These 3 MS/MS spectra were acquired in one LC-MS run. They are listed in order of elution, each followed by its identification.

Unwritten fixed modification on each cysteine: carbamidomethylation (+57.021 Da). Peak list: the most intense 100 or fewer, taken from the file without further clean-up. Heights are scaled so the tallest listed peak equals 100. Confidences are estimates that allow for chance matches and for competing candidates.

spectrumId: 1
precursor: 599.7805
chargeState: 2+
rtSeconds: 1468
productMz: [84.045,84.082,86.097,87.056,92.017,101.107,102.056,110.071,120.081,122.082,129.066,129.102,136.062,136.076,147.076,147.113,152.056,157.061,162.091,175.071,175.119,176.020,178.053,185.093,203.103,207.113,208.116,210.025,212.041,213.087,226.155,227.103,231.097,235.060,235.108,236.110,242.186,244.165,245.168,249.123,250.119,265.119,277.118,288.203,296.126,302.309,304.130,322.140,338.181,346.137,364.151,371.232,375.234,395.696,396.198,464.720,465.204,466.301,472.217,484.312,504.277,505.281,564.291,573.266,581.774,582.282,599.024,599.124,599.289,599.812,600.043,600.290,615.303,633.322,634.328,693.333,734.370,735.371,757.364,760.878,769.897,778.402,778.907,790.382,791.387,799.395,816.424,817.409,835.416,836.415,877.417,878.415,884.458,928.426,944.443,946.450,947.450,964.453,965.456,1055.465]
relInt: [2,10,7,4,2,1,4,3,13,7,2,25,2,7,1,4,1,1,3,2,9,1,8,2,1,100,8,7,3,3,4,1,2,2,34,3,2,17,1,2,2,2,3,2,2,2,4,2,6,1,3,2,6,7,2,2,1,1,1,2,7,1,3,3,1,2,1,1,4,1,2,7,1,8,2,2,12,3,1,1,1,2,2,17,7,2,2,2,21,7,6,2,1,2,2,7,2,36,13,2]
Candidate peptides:
* SFSSPENFQR (confidence 99%)
Precursor mass error: +4.2 ppm
Source protein: RNA-binding protein 7 (RBM7, Q9Y580)
Organism: Homo sapiens
Observed mass: 1197.546 Da
Annotation:
mz,ion
175.119,y1
564.291,y4
693.333,y5
790.382,y6
395.696,y6++
877.417,y7
964.453,y8
235.108,b2
322.140,b3
946.450,y8-H2O
304.130,b3-H2O
207.113,a2
147.076,int SS-CO
157.061,int SS-H2O
175.071,int SS
185.093,int SP
227.103,int PE
84.045,immonium E-H2O
87.056,immonium N
102.056,immonium E
120.081,immonium F
208.116,a2 M+1
236.110,b2 M+1
396.198,y6++ M+1
791.387,y6 M+1
878.415,y7 M+1
947.450,y8-H2O M+1
965.456,y8 M+1

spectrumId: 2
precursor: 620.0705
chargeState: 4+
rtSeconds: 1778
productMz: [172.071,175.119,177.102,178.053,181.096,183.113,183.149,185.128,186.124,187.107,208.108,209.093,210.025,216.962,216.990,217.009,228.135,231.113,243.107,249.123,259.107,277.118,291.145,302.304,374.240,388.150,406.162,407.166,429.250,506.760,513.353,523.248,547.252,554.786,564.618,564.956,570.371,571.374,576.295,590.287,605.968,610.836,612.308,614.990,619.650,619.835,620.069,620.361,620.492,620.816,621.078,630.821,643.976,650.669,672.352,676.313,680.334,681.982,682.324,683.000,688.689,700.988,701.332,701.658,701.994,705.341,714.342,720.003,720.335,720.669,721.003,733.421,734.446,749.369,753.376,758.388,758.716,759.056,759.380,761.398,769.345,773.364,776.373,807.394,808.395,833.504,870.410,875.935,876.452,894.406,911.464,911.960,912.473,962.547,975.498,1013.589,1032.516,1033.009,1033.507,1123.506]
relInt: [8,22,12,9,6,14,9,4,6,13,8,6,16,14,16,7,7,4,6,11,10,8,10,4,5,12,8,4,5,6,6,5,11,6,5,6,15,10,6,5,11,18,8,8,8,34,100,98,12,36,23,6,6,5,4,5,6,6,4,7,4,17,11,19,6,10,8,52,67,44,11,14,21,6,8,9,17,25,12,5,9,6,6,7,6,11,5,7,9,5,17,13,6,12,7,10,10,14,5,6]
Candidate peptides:
* SVQVNGAATELRKPSYAEICQR (confidence 99%)
Precursor mass error: +1.5 ppm
Source protein: La-related protein 4B (LARP4B, Q92615)
Organism: Homo sapiens
Observed mass: 2476.253 Da
Annotation:
mz,ion
175.119,y1
576.295,y4
705.341,y5
776.373,y6
1123.506,y9
875.935,y14++
911.464,y15++
975.498,y17++
650.669,y17+++
1032.516,y18++
688.689,y18+++
187.107,b2
672.352,b19+++
761.398,b15-NH3++
620.069,p++++
911.960,y15++ M+1
1033.009,y18++ M+1
1033.507,y18++ M+2

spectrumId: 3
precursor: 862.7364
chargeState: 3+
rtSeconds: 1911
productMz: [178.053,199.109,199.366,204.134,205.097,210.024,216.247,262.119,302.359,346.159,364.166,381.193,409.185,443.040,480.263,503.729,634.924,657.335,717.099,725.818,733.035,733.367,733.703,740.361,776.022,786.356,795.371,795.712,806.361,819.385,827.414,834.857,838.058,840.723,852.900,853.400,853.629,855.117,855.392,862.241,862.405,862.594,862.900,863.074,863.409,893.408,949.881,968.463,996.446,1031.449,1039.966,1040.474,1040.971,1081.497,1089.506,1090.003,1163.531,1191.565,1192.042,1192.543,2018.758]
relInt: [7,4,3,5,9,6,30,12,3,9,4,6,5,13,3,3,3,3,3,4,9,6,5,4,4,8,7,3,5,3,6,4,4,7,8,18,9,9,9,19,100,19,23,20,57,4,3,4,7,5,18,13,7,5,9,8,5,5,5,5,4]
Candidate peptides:
* GFGFVSYEKHEDANKAVEEMNGK (confidence 90%)
Precursor mass error: +0.7 ppm
Source protein: Polyadenylate-binding protein 4 (PABPC4, Q13310)
Organism: Homo sapiens
Observed mass: 2585.187 Da
Annotation:
mz,ion
204.134,y2
806.361,y7
786.356,y14++
996.446,y17++
1039.966,y18++
1089.506,y19++
1191.565,y21++
205.097,b2
262.119,b3
409.185,b4
855.392,b15++
1192.042,b21++
1031.449,y18-NH3++
725.818,b13-NH3++
381.193,a4
1040.474,y18++ M+1
1040.971,y18++ M+2
1090.003,y19++ M+1
1192.543,b21++ M+1

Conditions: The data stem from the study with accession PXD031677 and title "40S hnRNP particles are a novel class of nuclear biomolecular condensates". In terms of species, the sample is from Homo sapiens. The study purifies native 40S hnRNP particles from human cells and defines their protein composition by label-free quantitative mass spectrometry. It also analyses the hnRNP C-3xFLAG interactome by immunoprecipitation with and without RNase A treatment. Digestion of the proteins employed trypsin.